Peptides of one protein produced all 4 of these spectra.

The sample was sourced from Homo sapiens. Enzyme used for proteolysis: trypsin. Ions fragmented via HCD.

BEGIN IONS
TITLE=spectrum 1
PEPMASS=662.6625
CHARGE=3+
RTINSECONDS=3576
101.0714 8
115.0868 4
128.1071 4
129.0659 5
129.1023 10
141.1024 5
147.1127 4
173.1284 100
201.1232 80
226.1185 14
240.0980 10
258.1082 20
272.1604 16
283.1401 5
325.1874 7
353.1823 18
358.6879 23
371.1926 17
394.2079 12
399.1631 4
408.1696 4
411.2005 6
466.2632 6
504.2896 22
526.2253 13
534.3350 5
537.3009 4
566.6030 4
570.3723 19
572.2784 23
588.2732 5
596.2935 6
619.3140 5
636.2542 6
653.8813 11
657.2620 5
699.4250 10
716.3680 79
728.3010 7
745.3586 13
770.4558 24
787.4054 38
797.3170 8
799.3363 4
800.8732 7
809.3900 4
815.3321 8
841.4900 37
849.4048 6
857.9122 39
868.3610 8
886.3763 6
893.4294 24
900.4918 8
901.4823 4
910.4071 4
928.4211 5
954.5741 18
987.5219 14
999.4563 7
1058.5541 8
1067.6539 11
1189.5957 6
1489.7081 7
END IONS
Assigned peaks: a(2)+ 173.1284, b(2)+ 201.1232, y(6)+ 716.3680, y(16)++ 857.9122, y(7)+ 787.4054, y(17)++ 893.4294, y(16)+++ 572.2784, y(6)++ 358.6879, y(4)+ 504.2896, b(3)+ 272.1604, int(PQ) 226.1185, y(9)+ 987.5219, y(14)++ 745.3586, int(PQGQD) 526.2253, y(7)++ 394.2079, y(1)-H2O+ 129.1023, immonium Q 101.0714, y(8)+ 900.4918, y(10)+ 1058.5541, y(15)-NH3++ 800.8732, b(10)+ 999.4563, y(14)+ 1489.7081, y(11)+ 1189.5957, y(16)-NH3++ 849.4048, int(PQGQ) 411.2005, b(9)+ 928.4211, y(5)+ 619.3140, int(PQGQDM) 657.2620, int(PQG) 283.1401, y(15)++ 809.3900, y(1)+ 147.1127, b(9)-H2O+ 910.4071
Candidate sequences:
1. TVAPQGQDMASIAPDNRSK: 99%
Another precursor seems to contribute: EQLLAAEPVRAK (2+), giving b(2)+ 258.1082, b(3)+ 371.1926, y(5)+ 570.3723, y(7)+ 770.4558, y(8)+ 841.4900, y(9)+ 954.5741, y(10)+ 1067.6539

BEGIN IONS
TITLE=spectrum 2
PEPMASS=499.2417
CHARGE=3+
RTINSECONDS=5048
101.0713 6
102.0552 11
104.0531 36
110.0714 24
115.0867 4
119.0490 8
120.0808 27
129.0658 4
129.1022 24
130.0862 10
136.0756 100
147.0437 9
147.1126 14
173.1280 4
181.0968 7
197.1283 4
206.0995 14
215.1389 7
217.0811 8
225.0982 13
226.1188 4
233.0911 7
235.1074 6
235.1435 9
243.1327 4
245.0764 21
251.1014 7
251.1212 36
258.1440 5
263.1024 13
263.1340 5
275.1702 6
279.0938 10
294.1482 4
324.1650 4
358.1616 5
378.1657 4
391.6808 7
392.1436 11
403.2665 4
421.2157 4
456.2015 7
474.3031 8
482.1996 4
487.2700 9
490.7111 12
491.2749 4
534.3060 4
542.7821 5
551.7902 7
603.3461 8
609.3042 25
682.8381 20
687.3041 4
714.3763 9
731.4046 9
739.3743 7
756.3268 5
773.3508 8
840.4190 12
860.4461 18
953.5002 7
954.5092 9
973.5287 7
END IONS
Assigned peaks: a(2)+ 251.1212, immonium M 104.0531, immonium F 120.0808, y(10)++ 609.3042, y(1)-H2O+ 129.1022, y(11)++ 682.8381, y(7)+ 860.4461, y(1)+ 147.1126, int(FDE) 392.1436, immonium E 102.0552, y(1)-NH3+ 130.0862, y(8)++ 487.2700, y(6)+ 731.4046, y(6)-NH3+ 714.3763, y(4)+ 474.3031, y(5)+ 603.3461, y(9)++ 551.7902, y(8)+ 973.5287, y(2)+ 275.1702, immonium Q 101.0713, int(DEL) 358.1616, y(9)-H2O++ 542.7821, y(2)-NH3+ 258.1440, y(3)+ 403.2665
Candidate sequences:
1. MFDELEQEAKQK: 99%

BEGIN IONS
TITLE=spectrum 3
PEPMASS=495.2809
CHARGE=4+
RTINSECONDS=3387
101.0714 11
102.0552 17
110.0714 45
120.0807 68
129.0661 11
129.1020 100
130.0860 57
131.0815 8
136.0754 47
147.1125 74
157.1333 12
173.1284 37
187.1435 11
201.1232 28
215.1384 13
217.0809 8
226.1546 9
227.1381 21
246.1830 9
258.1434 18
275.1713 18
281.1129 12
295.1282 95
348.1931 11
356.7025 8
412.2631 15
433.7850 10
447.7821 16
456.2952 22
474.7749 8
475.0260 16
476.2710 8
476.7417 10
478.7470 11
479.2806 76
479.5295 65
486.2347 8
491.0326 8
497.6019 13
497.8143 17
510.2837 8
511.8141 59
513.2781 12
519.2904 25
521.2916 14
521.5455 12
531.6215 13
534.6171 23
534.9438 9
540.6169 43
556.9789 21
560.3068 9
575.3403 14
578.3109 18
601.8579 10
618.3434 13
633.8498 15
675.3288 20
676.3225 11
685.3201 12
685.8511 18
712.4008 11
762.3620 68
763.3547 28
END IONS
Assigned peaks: y(1)-H2O+ 129.1020, precursor-CH4SO++++ 479.2806, y(1)+ 147.1125, precursor-CH4SO++++ isotope 479.5295, b(9)++ 511.8141, y(1)-NH3+ 130.0860, immonium H 110.0714, b(14)+++ 540.6169, b(15)+++ 578.3109, immonium E 102.0552, b(8)++ 447.7821, b(11)++ 633.8498, b(7)++ 412.2631, y(5)+ 575.3403, b(13)+++ 497.6019, y(8)++ 478.7470, y(6)+ 712.4008, y(6)-NH3++ 348.1931, immonium Q 101.0714, y(2)+ 246.1830, y(6)++ 356.7025, precursor-NH3++++ 491.0326
Candidate sequences:
1. RIRVGLQAQPM(ox)HSELVK: 99%

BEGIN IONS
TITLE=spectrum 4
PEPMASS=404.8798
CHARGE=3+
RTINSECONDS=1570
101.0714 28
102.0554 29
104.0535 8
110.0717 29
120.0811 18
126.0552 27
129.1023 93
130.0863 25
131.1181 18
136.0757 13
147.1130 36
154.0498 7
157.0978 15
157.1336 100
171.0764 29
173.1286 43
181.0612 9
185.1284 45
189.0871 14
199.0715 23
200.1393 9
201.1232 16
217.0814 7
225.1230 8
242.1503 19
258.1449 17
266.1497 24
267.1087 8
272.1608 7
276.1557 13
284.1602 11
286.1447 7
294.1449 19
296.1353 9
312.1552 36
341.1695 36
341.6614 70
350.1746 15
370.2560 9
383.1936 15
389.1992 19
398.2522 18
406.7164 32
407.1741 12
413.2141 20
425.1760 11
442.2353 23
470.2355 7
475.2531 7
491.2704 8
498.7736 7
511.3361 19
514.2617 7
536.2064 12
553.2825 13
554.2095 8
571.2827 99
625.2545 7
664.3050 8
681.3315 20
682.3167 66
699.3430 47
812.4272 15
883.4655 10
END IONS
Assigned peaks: int(LA-CO) 157.1336, y(5)+ 571.2827, y(1)-H2O+ 129.1023, y(6)-NH3++ 341.6614, y(6)-NH3+ 682.3167, y(6)+ 699.3430, int(LA) 185.1284, int(SL-CO) 173.1286, y(1)+ 147.1130, y(6)-H2O++ 341.1695, b(3)-H2O+ 312.1552, y(7)++ 406.7164, immonium H 110.0717, a(1)+ 102.0554, immonium Q 101.0714, y(1)-NH3+ 130.0863, b(2)-H2O+ 199.0715, y(8)++ 442.2353, y(3)+ 413.2141, y(6)-H2O+ 681.3315, int(LQ) 242.1503, y(2)-H2O+ 258.1449, int(SL) 201.1232, y(7)+ 812.4272, b(4)-H2O+ 383.1936, y(6)++ 350.1746, a(2)+ 189.0871, y(2)+ 276.1557, int(GTHE) 425.1760, y(8)+ 883.4655, int(GTH) 296.1353, int(HE) 267.1087, y(4)+ 514.2617, y(5)++ 286.1447, b(2)+ 217.0814, y(9)++ 498.7736, int(SLA) 272.1608
Candidate sequences:
1. ESLALQGTHEK: 99%

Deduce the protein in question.
Ankyrin-2 (ANK2, Q01484).